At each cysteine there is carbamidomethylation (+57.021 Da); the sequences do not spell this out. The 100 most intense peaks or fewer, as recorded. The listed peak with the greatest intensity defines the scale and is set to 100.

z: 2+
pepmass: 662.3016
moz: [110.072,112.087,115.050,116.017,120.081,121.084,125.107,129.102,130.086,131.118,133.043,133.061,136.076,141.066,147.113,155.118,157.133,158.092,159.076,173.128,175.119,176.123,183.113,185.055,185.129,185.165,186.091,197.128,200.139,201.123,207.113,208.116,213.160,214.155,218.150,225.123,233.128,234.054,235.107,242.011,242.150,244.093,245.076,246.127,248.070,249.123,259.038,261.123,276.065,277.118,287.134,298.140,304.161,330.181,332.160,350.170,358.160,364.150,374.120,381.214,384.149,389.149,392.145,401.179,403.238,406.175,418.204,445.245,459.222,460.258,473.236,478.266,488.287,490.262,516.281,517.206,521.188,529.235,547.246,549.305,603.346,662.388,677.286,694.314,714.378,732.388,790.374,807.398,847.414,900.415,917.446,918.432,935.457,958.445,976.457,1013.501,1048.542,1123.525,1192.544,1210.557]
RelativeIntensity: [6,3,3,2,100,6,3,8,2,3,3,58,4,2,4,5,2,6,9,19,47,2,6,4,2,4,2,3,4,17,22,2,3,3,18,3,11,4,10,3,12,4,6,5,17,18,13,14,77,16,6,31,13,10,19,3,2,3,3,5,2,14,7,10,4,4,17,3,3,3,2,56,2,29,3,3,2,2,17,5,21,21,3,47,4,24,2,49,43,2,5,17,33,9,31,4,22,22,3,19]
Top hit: DCLQLFENER 99%
Modifications: only the fixed ones
Molecular formula: C55H86N16O20S
Calculated monoisotopic mass: 1322.5925 Da
Precursor mass error: -2.9 ppm
Matched intensity: 46%
Cleavages seen: 8 of 9
Measured neutral mass: 1322.589 Da
Labelled peaks: 112.087 Imm-R-NH3; 120.081 Imm-F; 121.084 Imm-F iso1; 133.043 Imm-C(cam); 158.092 y1-NH3+; 175.119 y1+; 176.123 y1+ iso1; 214.155 LQ-CO internal; 242.150 LQ internal; 244.093 EN internal; 248.070 a2+; 249.123 FE-CO internal; 276.065 b2+; 277.118 FE internal; 287.134 y2-NH3+; 304.161 y2+; 389.149 b3+; 401.179 y3-NH3+; 418.204 y3+; 459.222 y7-H2O++; 517.206 b4+; 529.235 y4-H2O+; 547.246 y4+; 677.286 y5-NH3+; 694.314 y5+; 790.374 y6-NH3+; 807.398 y6+; 917.446 y7-H2O+; 918.432 y7-NH3+; 935.457 y7+; 1048.542 y8+

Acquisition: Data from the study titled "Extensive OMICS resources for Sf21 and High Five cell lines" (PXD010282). The study's record names Spodoptera frugiperda and Trichoplusia ni. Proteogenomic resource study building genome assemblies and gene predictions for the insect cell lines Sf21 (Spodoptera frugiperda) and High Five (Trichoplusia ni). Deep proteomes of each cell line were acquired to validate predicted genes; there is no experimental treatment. The protein sample was treated with trypsin for digestion. Processing: isotope clusters collapsed and converted to charge 1; other peaks left as measured.